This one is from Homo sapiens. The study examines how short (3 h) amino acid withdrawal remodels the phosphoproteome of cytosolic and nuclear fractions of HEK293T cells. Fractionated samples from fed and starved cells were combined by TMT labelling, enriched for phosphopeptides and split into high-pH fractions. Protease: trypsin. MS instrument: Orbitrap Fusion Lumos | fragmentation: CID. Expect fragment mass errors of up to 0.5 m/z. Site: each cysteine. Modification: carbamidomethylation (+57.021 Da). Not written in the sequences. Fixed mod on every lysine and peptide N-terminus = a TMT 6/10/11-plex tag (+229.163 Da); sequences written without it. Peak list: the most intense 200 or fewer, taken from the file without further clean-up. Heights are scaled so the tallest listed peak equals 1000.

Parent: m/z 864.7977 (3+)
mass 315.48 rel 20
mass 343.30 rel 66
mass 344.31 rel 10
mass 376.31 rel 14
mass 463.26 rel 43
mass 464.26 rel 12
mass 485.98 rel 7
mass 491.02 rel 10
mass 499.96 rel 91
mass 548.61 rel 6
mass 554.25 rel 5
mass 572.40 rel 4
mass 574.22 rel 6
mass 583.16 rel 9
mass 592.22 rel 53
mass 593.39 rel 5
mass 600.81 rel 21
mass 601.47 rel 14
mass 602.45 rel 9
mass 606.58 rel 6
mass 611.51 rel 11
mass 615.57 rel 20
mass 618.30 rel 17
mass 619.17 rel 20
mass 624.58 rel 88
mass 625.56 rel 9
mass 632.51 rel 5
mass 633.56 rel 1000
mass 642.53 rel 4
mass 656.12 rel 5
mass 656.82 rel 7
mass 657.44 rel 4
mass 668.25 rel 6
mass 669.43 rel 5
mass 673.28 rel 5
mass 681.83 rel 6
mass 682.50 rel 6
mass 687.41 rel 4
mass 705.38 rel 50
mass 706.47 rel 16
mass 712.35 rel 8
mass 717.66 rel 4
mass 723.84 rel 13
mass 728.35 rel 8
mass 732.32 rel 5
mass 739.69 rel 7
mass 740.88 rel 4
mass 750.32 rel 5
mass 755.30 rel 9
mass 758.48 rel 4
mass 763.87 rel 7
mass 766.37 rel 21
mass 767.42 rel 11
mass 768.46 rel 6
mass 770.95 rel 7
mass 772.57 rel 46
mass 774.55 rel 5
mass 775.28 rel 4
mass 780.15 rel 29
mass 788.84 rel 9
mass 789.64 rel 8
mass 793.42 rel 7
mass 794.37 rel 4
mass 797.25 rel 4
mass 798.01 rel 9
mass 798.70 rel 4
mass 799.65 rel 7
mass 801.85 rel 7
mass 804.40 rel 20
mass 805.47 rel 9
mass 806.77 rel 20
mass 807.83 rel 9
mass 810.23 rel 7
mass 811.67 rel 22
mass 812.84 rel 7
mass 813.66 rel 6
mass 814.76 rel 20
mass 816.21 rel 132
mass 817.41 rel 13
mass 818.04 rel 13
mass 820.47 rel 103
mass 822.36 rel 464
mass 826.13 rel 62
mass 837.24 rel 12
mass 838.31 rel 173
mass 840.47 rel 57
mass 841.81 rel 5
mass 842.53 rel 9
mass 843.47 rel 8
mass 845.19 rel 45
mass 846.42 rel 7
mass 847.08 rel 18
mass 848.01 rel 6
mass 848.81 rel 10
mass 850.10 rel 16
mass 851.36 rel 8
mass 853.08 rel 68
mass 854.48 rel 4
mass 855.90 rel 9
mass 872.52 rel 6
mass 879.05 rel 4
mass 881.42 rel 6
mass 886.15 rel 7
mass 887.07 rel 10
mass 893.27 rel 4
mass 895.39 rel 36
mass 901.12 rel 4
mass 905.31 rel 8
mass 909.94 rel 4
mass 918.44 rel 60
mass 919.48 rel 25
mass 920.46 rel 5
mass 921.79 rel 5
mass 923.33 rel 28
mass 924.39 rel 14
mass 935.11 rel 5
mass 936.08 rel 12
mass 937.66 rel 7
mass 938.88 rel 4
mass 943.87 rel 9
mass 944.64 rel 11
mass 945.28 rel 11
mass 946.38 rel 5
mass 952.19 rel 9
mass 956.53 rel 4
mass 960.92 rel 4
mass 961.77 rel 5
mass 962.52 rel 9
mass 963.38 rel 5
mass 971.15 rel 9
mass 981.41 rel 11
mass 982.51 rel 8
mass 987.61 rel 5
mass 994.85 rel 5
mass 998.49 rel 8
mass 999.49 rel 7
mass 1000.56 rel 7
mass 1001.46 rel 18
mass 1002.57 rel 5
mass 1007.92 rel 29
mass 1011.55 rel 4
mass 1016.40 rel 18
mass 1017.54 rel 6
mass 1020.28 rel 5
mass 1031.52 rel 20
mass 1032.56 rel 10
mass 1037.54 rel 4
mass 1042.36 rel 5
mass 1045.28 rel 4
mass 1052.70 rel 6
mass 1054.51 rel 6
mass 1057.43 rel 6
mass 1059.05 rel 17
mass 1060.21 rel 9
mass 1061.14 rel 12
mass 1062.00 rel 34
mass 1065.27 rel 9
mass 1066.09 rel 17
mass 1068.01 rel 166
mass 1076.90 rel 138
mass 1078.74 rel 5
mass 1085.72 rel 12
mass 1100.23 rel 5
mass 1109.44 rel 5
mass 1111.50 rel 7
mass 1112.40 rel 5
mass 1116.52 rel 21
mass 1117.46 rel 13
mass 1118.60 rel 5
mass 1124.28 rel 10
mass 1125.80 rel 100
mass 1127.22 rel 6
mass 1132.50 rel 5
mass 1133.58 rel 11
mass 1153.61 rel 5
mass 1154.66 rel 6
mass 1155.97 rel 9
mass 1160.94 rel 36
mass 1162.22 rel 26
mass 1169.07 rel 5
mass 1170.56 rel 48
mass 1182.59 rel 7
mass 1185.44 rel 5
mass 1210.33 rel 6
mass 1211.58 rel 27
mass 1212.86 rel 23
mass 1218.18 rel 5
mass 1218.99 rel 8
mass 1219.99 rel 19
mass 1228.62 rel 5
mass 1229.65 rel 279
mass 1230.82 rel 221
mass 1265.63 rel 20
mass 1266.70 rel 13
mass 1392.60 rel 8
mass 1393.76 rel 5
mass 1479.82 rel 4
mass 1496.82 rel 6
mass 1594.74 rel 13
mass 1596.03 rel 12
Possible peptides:
1. LPNNSSRPST[+79.9663]PTINVLESK (75%)
2. LPNNSSRPS[+79.9663]TPTINVLESK (20%)
These differ only in where the modification sits.
Neutral mass: 2591.371 Da
What each peak is under the best match: b1 at 343.30; y2 at 463.26; y2 iso1 at 464.26; b7 2+ at 499.96; y9 2+ at 615.57; b10-H3PO4 2+ at 633.56; y4 at 705.38; y4 iso1 at 706.47; y5 at 804.40; y5 iso1 at 805.47; b13 2+ at 838.31; y6 at 918.44; y7 at 1031.52; y7 iso1 at 1032.56; y17-H2O 2+ at 1068.01; y17 2+ at 1076.90; y18-H2O 2+ at 1116.52; y18 2+ at 1125.80; y9-H2O at 1211.58; y9 at 1229.65; y9 iso1 at 1230.82